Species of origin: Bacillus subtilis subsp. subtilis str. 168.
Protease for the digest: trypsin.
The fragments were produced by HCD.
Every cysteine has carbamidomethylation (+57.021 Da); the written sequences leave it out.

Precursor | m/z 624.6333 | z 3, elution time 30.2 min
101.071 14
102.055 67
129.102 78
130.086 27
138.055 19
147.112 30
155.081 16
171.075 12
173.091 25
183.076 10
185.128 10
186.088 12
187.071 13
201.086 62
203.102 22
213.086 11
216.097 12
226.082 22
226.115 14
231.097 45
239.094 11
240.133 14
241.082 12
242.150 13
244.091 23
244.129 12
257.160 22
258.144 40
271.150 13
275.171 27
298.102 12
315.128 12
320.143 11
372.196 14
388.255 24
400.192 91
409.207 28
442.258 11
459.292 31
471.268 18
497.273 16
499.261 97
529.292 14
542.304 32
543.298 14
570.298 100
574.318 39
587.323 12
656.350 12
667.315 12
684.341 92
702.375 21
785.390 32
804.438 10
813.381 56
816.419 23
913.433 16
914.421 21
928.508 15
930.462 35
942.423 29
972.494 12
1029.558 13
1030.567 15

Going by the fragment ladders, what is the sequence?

The neutral mass is 1870.878 Da for the 3+ precursor at m/z 624.6333.

y fragments, read from the C-terminus, starting with one water and one proton (19.018):
y1 147.112: +128.094 = K
y2 275.171: +128.059 = Q
y3 388.255: +113.084 = L/I
y4 459.292: +71.037 = A
y5 574.318: +115.026 = D
y6 702.375: +128.057 = Q
y7 816.419: +114.044 = N
y8 930.462: +114.043 = N
Intact peptide (MH+) less the final y ion: 941.42 = unidentified residues

b series, N-terminal end first, starting from the mass of a proton (1.007):
b2 271.150: +270.143 = perhaps N + R (order unknown)
b3 400.192: +129.042 = E
b4 499.261: +99.069 = V
b5 570.298: +71.037 = A
b6 684.341: +114.043 = N
b7 813.381: +129.040 = E
b8 942.423: +129.042 = E

The steps fix (270.143 Da)EVANEENNQDALQK, where a mass stands for residues that they leave open. Any L could be I.

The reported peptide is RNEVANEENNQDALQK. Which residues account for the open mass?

The gap of 270.143 is RN, calculated 270.144.
The peptide's calculated mass is 1870.877 Da.

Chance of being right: 99%
Assigned peaks:
immonium Q	101.071
immonium E	102.055
y1-H2O	129.102
y1-NH3	130.086
y1	147.112
int(AL)	185.128
int(AN)	186.088
int(DA)	187.071
int(NE-CO)	216.097
int(NE-H2O)	226.082
int(LQ)	242.150
int(NE)	244.091
y2-H2O	257.160
y2-NH3	258.144
b2	271.150
y2	275.171
int(ANE)	315.128
a3	372.196
y3	388.255
b3	400.192
y4	459.292
a4	471.268
b4	499.261
a5	542.304
b5	570.298
y5	574.318
a6	656.350
b6-NH3	667.315
b6	684.341
y6	702.375
a7	785.390
b7	813.381
y7	816.419
y8-NH3	913.433
y8	930.462
b8	942.423